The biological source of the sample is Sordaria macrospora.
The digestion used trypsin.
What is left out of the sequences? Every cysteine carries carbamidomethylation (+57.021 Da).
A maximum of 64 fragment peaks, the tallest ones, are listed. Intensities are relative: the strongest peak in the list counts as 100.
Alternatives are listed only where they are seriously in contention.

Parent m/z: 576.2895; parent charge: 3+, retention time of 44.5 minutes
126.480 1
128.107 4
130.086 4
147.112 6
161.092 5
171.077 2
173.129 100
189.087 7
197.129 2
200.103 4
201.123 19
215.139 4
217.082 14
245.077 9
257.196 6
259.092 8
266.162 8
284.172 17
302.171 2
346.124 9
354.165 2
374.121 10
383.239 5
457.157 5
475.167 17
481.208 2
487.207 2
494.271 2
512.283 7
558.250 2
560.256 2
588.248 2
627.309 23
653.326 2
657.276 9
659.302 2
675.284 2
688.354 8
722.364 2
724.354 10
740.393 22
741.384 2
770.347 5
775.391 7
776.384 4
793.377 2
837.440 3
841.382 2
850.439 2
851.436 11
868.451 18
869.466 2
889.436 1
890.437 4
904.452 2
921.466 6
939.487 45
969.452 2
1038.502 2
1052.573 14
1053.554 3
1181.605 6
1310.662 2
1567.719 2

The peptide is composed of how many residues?
It contains 15 residues.

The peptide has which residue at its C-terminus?
Lysine [K].

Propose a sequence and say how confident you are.
SLTDEEIAQIDEVHK
Chance of being right: 99%

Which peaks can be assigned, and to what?
147.11 y1 +K, 284.17 y2 +H, 383.24 y3 +V, 512.28 y4 +E, 627.31 y5 +D, 740.39 y6 +I, 868.45 y7 +Q, 939.49 y8 +A, 1052.57 y9 +I, 1181.61 y10 +E, 1310.66 y11 +E, 201.12 b2 +SL, 302.17 b3 +T, 675.28 b6 +DEE, 130.09 y1-NH3, 266.16 y2-H2O, 494.27 y4-H2O, 850.44 y7-H2O, 657.28 b6-H2O, 969.45 b9-H2O, 173.13 a2, 189.09 int(TD-CO), 197.13 int(LT-H2O), 200.10 int(AQ), 215.14 int(LT), 217.08 int(TD), 245.08 int(DE), 259.09 int(EE), 346.12 int(TDE), 374.12 int(DEE), 475.17 int(TDEE)

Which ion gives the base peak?
At m/z 173.129 the ion is a2, which denotes the first 2 residues (SL), charge 1+, minus CO.

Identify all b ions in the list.
b2, b3 and b6.